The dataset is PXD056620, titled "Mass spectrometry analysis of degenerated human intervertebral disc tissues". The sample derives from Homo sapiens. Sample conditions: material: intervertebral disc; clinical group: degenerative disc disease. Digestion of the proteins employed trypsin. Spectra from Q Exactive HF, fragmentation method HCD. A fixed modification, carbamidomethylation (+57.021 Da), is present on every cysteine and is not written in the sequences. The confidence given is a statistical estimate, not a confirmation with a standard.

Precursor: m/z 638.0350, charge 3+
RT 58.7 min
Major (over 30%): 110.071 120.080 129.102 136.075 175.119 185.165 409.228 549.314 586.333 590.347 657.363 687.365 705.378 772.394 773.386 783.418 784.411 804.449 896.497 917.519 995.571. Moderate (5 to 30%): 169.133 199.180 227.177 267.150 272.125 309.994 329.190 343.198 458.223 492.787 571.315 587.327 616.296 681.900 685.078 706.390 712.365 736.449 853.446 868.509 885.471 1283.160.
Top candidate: GLQHLYALVLVN[Deamidated]N[Deamidated]KISK [high]
Theoretical neutral mass: 1911.0829 Da | Mass error: +0.1 ppm | Explained intensity: 47% | Protein: Biglycan (BGN, P21810) | Residues: 112-128 | Taxon: Homo sapiens | Residues whose order the peaks leave open: G1-L5, N13-K17
Assigned peaks:
- imm H, 110.07
- y1-H2O, 129.10
- imm Y, 136.08
- VN[Deamidated]N[Deamidated]K internal, 458.22
- b5, 549.31
- y5, 590.35
- y6-H2O, 687.37
- y6, 705.38
- b6, 712.37
- b7, 783.42
- y7, 804.45
- a8, 868.51
- b8, 896.50
- y8, 917.52
- b9, 995.57